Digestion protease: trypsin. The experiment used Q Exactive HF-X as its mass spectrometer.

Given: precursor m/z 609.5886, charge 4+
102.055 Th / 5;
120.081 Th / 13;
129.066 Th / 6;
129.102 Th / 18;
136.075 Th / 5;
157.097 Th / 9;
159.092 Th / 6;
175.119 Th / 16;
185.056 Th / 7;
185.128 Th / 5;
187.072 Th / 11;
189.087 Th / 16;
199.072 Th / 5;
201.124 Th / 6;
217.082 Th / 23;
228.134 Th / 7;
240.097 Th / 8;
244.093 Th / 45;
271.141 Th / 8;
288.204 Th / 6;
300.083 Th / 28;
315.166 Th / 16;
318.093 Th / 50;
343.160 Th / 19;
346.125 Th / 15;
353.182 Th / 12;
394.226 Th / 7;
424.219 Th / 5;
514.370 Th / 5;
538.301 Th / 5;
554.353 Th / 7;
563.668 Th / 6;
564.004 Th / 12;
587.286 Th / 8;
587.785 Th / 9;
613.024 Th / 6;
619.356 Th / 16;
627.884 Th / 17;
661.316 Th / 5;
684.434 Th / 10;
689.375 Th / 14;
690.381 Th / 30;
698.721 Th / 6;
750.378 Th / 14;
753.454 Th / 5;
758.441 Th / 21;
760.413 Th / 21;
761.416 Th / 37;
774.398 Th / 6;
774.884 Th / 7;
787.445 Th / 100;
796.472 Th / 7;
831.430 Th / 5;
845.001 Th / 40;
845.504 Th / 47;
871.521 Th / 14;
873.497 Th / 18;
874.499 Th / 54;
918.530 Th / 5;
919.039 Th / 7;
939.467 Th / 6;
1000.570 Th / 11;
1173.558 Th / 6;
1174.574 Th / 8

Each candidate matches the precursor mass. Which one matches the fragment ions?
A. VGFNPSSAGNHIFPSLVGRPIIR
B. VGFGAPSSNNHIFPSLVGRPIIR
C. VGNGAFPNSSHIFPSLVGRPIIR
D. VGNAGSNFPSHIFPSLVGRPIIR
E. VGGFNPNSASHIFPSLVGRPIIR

Option D: VGNAGSNFPSHIFPSLVGRPIIR. Matches among the b and y ions: 7 for A, 7 for B, 9 for C, 13 for D and 8 for E.

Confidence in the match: very high, 99%
Explained peaks: {"175.119": "y1", "288.204": "y2", "554.353": "y10++", "627.884": "y11++", "684.434": "y12++", "796.472": "y14++", "845.001": "y15++", "563.668": "y15+++", "918.530": "y16++", "698.721": "y19+++", "760.413": "y21+++", "157.097": "b2", "271.141": "b3", "129.102": "a2", "120.081": "Imm-F", "845.504": "y15++ M+1", "919.039": "y16++ M+1"}